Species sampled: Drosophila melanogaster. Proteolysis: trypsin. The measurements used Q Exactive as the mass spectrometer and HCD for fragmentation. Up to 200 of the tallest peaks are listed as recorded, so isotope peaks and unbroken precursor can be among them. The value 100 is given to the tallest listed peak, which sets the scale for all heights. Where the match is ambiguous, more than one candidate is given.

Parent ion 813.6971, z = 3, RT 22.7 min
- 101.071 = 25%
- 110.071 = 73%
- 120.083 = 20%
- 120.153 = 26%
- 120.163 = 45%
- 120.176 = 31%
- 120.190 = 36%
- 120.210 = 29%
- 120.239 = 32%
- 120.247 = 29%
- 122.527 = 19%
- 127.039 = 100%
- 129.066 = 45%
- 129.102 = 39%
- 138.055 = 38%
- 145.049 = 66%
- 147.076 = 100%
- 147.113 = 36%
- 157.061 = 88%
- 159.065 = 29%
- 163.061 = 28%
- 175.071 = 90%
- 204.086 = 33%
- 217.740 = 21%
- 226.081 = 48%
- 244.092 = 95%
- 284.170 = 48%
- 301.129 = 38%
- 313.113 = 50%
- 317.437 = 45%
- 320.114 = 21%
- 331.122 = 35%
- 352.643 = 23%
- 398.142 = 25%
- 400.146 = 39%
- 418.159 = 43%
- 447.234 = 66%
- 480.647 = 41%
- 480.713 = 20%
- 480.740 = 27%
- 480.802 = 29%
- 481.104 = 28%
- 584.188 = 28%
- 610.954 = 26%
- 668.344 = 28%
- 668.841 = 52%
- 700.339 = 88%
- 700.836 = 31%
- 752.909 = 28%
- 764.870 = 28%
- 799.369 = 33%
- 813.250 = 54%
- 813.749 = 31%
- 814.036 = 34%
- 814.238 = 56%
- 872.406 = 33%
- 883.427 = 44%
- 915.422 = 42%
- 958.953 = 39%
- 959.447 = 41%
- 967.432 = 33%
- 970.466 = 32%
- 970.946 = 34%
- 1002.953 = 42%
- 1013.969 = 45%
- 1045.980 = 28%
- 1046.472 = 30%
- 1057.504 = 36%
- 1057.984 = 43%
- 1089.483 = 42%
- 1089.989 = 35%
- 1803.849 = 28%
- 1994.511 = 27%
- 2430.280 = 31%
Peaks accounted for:
- a2, 147.076
- b3-H2O, 244.092
- b2, 175.071
- y12++, 700.339
- b2-H2O, 157.061
- immonium H, 110.071
- y3, 447.234
- y2, 284.170
- y16-CH4SO++, 883.427
- b5-H2O, 418.159
- y16++, 915.422
- y17++ M+1, 959.447
- y1-H2O, 129.102
- y17++, 958.953
- y1, 147.113
- b4-H2O, 331.122
- y12++ M+1, 700.836
- y19++ M+1, 1046.472
- y12-CH4SO++, 668.344
- y19++, 1045.980
- immonium Q, 101.071
Best match: SSSSSSSSSQQPGRPSM[+15.9949]PVDYHK
Confidence: probable
Mods: oxidation on M17; Calculated monoisotopic mass: 2438.0768 Da; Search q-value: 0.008; Order not fixed by the main ion series: S8-Q11, P12-D20